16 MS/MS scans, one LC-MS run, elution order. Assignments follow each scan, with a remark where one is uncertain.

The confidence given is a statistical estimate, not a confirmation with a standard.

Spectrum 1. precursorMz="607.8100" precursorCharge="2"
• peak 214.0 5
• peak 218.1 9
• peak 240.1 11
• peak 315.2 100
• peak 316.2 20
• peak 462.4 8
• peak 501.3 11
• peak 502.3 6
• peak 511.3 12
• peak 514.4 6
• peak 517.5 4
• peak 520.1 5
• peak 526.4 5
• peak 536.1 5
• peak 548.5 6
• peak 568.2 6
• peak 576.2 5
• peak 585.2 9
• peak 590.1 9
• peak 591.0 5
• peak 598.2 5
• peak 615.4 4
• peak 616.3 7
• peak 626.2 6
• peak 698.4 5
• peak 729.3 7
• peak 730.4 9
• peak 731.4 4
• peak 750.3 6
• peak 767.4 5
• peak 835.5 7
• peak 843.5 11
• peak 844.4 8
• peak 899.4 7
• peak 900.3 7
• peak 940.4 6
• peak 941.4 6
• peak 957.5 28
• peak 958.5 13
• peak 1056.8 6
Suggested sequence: ASVNNNNSVPAK [0.99]
PTMs: none
Share of listed intensity explained: 51%
Annotation:
- y3+, 315.2
- y9+, 957.5
- y9+ M+1, 958.5
- y5+, 501.3
- y8+, 843.5
- b3-H2O+, 240.1
- y2+, 218.1
- b9+, 900.3
- y7+, 729.3
- y9-NH3+, 940.4
- y6+, 615.4

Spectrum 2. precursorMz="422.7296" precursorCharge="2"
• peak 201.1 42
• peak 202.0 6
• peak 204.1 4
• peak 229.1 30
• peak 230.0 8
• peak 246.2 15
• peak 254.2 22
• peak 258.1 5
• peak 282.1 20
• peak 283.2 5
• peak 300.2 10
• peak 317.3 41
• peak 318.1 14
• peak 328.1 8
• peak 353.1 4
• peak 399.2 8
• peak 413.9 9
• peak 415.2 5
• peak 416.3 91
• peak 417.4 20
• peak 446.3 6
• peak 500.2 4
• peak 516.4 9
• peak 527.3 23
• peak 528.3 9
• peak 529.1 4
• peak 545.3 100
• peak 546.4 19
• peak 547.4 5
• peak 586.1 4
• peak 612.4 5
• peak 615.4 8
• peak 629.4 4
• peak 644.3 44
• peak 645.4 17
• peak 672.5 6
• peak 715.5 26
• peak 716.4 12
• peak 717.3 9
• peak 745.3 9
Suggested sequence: EAVEVAAR [0.99]
PTMs: none
Share of listed intensity explained: 72%
Annotation:
- y5+, 545.3
- y4+, 416.3
- y6+, 644.3
- b2+, 201.1
- y3+, 317.3
- y7+, 715.5
- y5-H2O+, 527.3
- y4+ M+1, 417.4
- b3-H2O+, 282.1
- y5+ M+1, 546.4
- y6+ M+1, 645.4
- y2+, 246.2
- y7+ M+1, 716.4
- b3+, 300.2
- prec-H2O++, 413.9
- y4-NH3+, 399.2

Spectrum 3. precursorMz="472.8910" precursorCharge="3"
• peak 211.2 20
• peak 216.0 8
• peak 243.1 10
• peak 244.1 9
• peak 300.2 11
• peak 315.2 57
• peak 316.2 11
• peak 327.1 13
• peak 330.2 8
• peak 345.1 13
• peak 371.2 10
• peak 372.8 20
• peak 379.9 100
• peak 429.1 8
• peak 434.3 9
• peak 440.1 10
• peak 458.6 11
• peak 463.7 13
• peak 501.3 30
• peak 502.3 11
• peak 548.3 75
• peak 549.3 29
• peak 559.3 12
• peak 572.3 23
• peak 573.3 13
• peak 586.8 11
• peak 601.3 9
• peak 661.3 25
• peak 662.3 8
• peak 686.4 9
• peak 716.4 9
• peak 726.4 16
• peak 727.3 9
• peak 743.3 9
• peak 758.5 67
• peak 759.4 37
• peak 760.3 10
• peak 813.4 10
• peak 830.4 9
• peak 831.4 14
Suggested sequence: SAGELESGNAGEPAK [0.99]
PTMs: none
Share of listed intensity explained: 29%
Annotation:
- y3+, 315.2
- y5+, 501.3
- y6+, 572.3
- y8-NH3+, 726.4
- b4+, 345.1
- a6+, 559.3
- y5+ M+1, 502.3
- y9-NH3+, 813.4
- y9+, 830.4
- y7+, 686.4
- y12++, 601.3
- y8-NH3+ M+1, 727.3
- y8+, 743.3
- b3+, 216.0

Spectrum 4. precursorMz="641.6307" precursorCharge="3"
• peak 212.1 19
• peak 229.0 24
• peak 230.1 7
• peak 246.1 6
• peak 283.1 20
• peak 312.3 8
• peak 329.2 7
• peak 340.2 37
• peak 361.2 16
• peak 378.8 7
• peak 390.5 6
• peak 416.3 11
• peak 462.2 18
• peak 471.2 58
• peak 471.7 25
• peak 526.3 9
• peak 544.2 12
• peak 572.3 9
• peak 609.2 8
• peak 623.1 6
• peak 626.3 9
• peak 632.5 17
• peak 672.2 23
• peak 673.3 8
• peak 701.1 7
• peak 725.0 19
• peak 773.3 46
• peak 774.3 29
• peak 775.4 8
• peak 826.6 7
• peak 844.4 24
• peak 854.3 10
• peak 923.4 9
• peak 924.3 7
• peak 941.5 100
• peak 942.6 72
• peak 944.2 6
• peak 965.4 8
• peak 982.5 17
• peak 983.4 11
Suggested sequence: MNDPNAPGGQPATQQSGPR [0.99]
PTMs: none
Share of listed intensity explained: 70%
Annotation:
- y9+, 941.5
- y9+ M+1, 942.6
- y9++, 471.2
- y7+, 773.3
- y7+ M+1, 774.3
- b2-NH3+, 229.0
- y8+, 844.4
- y6+, 672.2
- b10+, 982.5
- b3+, 361.2
- y5+ or a5+, 544.2
- y4+, 416.3
- b10+ M+1, 983.4
- b9+, 854.3
- y5-H2O+ or y10-H2O++, 526.3
- b13++ or b6-NH3+, 626.3
- b5+, 572.3
- y9-H2O+, 923.4
- y3-NH3+, 312.3
- b10-NH3+, 965.4
- y6+ M+1, 673.3
- y3+, 329.2
- b2+, 246.1

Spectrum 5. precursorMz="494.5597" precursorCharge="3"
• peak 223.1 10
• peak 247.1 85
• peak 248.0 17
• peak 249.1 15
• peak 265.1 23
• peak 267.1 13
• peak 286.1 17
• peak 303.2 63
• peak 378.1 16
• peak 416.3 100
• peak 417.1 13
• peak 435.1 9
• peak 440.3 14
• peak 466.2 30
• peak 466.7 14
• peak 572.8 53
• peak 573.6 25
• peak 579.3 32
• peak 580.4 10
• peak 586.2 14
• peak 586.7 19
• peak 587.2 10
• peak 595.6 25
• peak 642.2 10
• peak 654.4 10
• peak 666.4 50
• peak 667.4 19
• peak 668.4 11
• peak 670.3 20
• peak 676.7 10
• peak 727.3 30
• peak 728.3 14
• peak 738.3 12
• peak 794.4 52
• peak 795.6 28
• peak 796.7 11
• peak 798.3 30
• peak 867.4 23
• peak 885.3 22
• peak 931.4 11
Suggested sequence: EYEEHGASYIQR [0.99]
PTMs: none
Share of listed intensity explained: 61%
Annotation:
- y3+, 416.3
- y2+, 303.2
- y7+, 794.4
- y5+, 666.4
- y4+, 579.3
- b6-H2O+, 727.3
- b7-H2O+, 798.3
- y8++, 466.2
- y7+ M+1, 795.6
- y10++, 595.6
- a2+, 265.1
- b8-H2O+, 885.3
- b5-H2O+, 670.3
- y5+ M+1, 667.4
- y2-NH3+, 286.1
- b6-H2O+ M+1, 728.3
- y3+ M+1, 417.1
- y8+, 931.4
- b11++, 654.4
- y4+ M+1, 580.4
- y11++, 676.7

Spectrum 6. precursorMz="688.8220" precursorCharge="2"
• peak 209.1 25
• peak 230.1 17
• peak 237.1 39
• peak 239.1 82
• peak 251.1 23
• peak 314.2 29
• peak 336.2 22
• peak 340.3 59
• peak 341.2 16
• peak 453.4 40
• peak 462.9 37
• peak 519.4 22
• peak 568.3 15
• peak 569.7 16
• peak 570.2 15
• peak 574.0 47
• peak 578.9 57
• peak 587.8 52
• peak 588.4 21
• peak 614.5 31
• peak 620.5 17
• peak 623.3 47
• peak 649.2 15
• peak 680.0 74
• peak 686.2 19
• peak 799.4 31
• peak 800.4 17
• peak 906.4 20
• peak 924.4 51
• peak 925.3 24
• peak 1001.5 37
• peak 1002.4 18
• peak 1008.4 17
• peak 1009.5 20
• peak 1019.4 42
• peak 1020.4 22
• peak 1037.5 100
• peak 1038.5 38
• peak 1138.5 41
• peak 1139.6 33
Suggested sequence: HTHSGGTMDLHAL [0.99]
PTMs: none
Share of listed intensity explained: 64%
Annotation:
- b10+, 1037.5
- b2+, 239.1
- prec-H2O++, 680.0
- y3+, 340.3
- b11++, 587.8
- b9+, 924.4
- b12++, 623.3
- y11+, 1138.5
- y4+, 453.4
- b10+ M+1, 1038.5
- b9++, 462.9
- y10+, 1001.5
- y11+ M+1, 1139.6
- b9+ M+1, 925.3
- b10++, 519.4
- b9-H2O+, 906.4
- a10+, 1009.5
- y10+ M+1, 1002.4
- y12++, 620.5
- y7+, 800.4
- y11++, 569.7
- y5+, 568.3

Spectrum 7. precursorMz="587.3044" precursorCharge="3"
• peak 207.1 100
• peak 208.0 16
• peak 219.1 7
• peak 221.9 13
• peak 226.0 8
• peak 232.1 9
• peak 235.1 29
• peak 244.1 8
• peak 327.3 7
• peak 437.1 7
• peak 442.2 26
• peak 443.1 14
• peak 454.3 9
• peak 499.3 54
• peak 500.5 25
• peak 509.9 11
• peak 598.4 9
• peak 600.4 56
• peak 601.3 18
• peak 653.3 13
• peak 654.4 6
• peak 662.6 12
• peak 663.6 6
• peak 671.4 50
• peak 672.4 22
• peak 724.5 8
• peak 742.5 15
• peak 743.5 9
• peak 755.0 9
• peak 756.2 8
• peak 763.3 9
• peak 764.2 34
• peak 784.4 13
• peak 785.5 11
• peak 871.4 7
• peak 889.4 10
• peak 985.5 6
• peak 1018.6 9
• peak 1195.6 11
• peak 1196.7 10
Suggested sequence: SFSDKPINEAATGPIGR [0.99]
PTMs: none
Share of listed intensity explained: 77%
Annotation:
- a2+, 207.1
- y6+, 600.4
- y5+, 499.3
- y7+, 671.4
- b2+, 235.1
- y4+, 442.2
- y7+ M+1, 672.4
- y6+ M+1, 601.3
- y8+, 742.5
- y4++, 221.9
- y7-H2O+ or y13-H2O++, 653.3
- b16-H2O++, 784.4
- y13++, 662.6
- y12+, 1195.6
- b9++, 509.9
- y12+ M+1, 1196.7
- b8+, 889.4
- y12++, 598.4
- y15++, 763.3
- y8+ M+1, 743.5
- y2+, 232.1
- b9+, 1018.6
- y8-H2O+, 724.5
- b4++, 219.1
- b4+, 437.1
- y3-H2O+, 327.3
- y10+, 985.5

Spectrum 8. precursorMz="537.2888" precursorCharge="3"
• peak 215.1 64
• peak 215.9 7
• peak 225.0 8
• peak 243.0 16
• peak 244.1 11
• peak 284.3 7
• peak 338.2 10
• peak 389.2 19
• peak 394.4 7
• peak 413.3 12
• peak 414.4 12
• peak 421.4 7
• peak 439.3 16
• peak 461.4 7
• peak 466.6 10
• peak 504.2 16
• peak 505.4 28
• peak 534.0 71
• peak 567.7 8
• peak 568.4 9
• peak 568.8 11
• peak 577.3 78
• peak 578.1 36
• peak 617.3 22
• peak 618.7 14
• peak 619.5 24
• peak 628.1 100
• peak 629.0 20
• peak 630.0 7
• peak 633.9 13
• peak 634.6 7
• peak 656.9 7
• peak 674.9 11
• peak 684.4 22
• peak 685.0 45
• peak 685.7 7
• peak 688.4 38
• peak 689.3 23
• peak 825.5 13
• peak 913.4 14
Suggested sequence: ELLTSGPSHAIDITR [0.99]
PTMs: none
Share of listed intensity explained: 65%
Annotation:
- y12++, 628.1
- y11++, 577.3
- y10++, 534.0
- a2+, 215.1
- y6+, 688.4
- y9++, 505.4
- y13++, 684.4
- y5+, 617.3
- y3+, 389.2
- b4-H2O+, 439.3
- b2+, 243.0
- y4+, 504.2
- y12-H2O++, 618.7
- y7+, 825.5
- y7++, 413.3
- b3-H2O+, 338.2
- y11-H2O++, 568.4
- b2-H2O+, 225.0

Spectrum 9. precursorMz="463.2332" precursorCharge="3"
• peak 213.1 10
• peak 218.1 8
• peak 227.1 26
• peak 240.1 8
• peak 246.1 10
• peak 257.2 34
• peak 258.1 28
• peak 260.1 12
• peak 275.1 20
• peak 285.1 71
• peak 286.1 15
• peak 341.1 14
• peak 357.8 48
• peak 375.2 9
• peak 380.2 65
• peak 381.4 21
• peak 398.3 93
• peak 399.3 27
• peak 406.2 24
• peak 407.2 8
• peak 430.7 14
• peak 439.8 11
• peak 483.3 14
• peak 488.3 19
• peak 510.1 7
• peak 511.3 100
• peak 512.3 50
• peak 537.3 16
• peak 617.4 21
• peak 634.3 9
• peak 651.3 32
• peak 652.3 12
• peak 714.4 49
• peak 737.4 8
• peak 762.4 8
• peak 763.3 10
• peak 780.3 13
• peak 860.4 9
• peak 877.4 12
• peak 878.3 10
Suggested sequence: HFILPENMMQK [0.99]
PTMs: none
Share of listed intensity explained: 61%
Annotation:
- b4+, 511.3
- b3+, 398.3
- b2+, 285.1
- b3-H2O+, 380.2
- a2+ or y2-H2O+, 257.2
- y5+, 651.3
- b3+ M+1, 399.3
- y3+, 406.2
- b3-H2O+ M+1, 381.4
- y2+, 275.1
- y4+, 537.3
- y6+, 780.3
- y5+ M+1, 652.3
- y7+, 877.4
- y6-NH3+, 763.3
- y7-NH3+, 860.4
- y5-NH3+, 634.3
- y6-H2O+, 762.4
- y3+ M+1, 407.2
- b6+, 737.4

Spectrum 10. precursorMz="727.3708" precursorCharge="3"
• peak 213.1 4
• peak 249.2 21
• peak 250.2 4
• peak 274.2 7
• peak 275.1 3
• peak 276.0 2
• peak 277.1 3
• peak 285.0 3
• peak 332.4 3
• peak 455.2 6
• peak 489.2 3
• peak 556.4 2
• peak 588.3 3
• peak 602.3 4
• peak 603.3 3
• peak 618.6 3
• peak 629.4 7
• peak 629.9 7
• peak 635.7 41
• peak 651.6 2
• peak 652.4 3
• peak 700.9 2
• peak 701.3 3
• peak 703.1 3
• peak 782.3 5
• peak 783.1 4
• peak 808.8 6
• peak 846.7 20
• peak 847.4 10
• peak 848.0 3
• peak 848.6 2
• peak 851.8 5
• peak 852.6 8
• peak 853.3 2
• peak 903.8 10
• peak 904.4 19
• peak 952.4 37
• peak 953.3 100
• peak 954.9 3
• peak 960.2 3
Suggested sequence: YLPDQYRPISETDINSIR [0.90]
PTMs: none
Share of listed intensity explained: 40%
Annotation:
- y16+++, 635.7
- y16++, 952.4
- a2+, 249.2
- y14++ or b14++, 846.7
- y15++, 904.4
- y13++, 782.3
- y5+, 602.3
- b2+, 277.1
- y12++, 700.9

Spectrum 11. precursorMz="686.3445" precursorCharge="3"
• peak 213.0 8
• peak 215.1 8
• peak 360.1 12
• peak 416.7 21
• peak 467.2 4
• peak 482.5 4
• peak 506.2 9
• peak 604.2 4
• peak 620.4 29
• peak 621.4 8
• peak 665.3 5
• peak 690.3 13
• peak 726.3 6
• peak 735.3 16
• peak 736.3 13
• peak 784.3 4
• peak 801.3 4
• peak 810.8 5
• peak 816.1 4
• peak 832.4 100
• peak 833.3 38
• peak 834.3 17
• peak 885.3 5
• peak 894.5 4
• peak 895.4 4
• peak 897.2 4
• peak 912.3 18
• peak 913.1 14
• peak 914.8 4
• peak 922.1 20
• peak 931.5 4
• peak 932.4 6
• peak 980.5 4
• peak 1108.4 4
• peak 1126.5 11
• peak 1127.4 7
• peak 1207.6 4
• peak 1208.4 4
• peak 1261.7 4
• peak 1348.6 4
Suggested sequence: TIWGNHSTTQVPDFLNAR [0.99]
PTMs: none
Share of listed intensity explained: 65%
Annotation:
- y7+, 832.4
- y7+ M+1, 833.3
- y5+, 620.4
- y7++, 416.7
- y16++, 922.1
- y6+, 735.3
- y3+, 360.1
- b10+, 1126.5
- y5+ M+1, 621.4
- b2+, 215.1
- b10+ M+1, 1127.4
- b10-H2O+, 1108.4
- y12+, 1348.6
- b11-H2O+, 1207.6
- b9-H2O+, 980.5
- y11+, 1261.7
- y8+, 931.5
- b11-H2O++, 604.2

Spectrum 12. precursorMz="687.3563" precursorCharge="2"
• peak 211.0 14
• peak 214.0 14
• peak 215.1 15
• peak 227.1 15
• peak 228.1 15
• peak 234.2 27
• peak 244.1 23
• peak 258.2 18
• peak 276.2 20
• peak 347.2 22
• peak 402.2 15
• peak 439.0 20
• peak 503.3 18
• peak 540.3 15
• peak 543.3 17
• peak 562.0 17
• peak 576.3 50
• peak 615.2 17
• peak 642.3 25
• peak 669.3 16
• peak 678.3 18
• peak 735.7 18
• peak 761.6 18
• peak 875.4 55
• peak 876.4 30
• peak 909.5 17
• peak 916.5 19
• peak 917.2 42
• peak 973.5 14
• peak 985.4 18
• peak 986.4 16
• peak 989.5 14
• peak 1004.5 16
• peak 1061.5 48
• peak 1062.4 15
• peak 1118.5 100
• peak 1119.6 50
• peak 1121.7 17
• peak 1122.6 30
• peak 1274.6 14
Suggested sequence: VGVGGEWLNDLSK [0.99]
PTMs: none
Share of listed intensity explained: 49%
Annotation:
- y10+, 1118.5
- y7+, 875.4
- y5+, 576.3
- y10+ M+1, 1119.6
- y9+, 1061.5
- b11-H2O+, 1122.6
- y7+ M+1, 876.4
- y2+, 234.2
- y3+, 347.2
- prec-H2O++, 678.3
- y8+, 1004.5
- y9+ M+1, 1062.4
- y12+, 1274.6

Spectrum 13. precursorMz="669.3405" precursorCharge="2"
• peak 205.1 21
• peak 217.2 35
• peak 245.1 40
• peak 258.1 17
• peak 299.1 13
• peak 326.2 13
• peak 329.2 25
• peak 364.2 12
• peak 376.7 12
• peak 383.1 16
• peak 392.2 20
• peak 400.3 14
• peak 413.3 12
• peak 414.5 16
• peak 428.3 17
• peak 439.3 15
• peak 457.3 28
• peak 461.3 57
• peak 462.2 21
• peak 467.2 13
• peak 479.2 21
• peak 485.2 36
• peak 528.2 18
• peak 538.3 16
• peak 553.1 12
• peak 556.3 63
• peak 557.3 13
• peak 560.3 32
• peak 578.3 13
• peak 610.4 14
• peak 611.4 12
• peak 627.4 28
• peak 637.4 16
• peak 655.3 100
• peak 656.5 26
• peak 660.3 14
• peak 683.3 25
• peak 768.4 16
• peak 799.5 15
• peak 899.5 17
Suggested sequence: AVAGEAGVPFFSVS [0.80]
Annotation:
- b8+, 655.3
- b7+, 556.3
- b8+ M+1, 656.5
- y6+, 683.3
- y2+, 205.1
- b5+, 428.3
- b10+, 899.5
- b7-H2O+, 538.3
- y4+, 439.3
- prec-H2O++, 660.3
- b7+ M+1, 557.3
- b4+, 299.1

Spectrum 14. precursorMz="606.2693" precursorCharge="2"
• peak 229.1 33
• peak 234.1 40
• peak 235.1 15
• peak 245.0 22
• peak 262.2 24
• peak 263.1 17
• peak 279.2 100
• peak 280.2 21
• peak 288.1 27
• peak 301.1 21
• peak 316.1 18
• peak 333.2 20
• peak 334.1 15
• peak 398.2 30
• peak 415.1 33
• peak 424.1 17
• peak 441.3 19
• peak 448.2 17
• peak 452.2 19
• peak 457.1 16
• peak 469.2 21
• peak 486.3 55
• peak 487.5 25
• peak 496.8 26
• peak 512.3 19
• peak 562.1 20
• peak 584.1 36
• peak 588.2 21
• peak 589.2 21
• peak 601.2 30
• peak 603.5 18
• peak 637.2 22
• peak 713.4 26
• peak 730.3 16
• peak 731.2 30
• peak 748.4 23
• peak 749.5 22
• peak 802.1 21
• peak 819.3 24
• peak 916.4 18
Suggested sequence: DANNADFANFL [0.99]
PTMs: none
Share of listed intensity explained: 39%
Annotation:
- y2+, 279.2
- b5+, 486.3
- b4+, 415.1
- b4-NH3+, 398.2
- b6+, 601.2
- b5+ M+1, 487.5
- b8+, 819.3
- b7+, 748.4
- b5-NH3+, 469.2
- b3+, 301.1
- b9-NH3+, 916.4
- b7-H2O+, 730.3

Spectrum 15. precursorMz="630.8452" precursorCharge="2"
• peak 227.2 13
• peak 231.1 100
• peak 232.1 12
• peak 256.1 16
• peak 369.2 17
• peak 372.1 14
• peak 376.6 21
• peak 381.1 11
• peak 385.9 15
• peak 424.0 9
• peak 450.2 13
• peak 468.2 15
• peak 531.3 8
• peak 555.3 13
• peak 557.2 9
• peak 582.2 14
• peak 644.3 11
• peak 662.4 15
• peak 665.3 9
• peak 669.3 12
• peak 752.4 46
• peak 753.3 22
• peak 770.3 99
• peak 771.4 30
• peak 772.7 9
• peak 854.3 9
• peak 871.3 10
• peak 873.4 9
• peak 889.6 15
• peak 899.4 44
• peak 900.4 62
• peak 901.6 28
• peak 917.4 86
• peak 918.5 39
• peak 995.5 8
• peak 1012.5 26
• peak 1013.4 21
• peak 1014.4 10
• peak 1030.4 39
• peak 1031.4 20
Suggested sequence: SPAIGENTFILV [0.99]
PTMs: none
Share of listed intensity explained: 69%
Annotation:
- y2+, 231.1
- b8+, 770.3
- b9+, 917.4
- b9-NH3+, 900.4
- b8-H2O+, 752.4
- b9-H2O+, 899.4
- b10+, 1030.4
- b9+ M+1, 918.5
- b8+ M+1, 771.4
- b9-NH3+ M+1, 901.6
- b10-H2O+, 1012.5
- b10+ M+1, 1031.4
- b4+, 369.2
- b3+, 256.1
- b6+, 555.3
- b7+, 669.3

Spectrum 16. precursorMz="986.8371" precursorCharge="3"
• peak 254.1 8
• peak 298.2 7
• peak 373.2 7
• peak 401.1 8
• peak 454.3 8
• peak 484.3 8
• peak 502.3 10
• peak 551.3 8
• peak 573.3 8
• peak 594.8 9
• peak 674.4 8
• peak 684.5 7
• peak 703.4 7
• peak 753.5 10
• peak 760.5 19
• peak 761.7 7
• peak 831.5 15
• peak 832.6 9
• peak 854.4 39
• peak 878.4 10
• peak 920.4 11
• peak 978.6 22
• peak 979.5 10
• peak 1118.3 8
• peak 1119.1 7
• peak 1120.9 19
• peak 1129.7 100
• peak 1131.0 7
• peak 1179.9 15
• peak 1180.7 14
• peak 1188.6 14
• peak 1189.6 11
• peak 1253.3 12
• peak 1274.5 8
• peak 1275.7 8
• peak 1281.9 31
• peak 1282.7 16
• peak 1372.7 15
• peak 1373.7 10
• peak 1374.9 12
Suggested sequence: EAPVGFTPPQLDPNTPSPIFAGSTGGLLR with a sodium ion in place of a proton (+21.982 Da); the site is not settled [0.40]
Annotation:
- y25++, 1281.9
- y10+, 978.6
- y8+, 760.5
- y9+, 831.5
- y23++, 1179.9
- y14+, 1372.7
- y12+, 1188.6
- y24++, 1253.3
- y12+ M+1, 1189.6
- y14+ M+1, 1373.7
- b9-H2O+, 878.4
- y10+ M+1, 979.5
- y12++, 594.8
- y9+ M+1, 832.6
- a6+, 573.3
- y13+, 1275.7
- a7+, 674.4
- b5+, 454.3
- b12+, 1274.5
- b3+, 298.2
- y7+, 703.4
- b7-H2O+, 684.5

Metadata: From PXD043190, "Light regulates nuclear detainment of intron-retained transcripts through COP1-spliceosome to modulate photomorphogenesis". The sample was obtained from Arabidopsis thaliana. Experimental condition: genotype: DCS6 overexpression (YFP tag); treatment: immunoprecipitation bait DCS6 (YFP tag). The digesting enzyme was trypsin. These are HCD spectra acquired on Orbitrap Fusion. Low-resolution MS/MS; allow 0.5 m/z on fragment masses.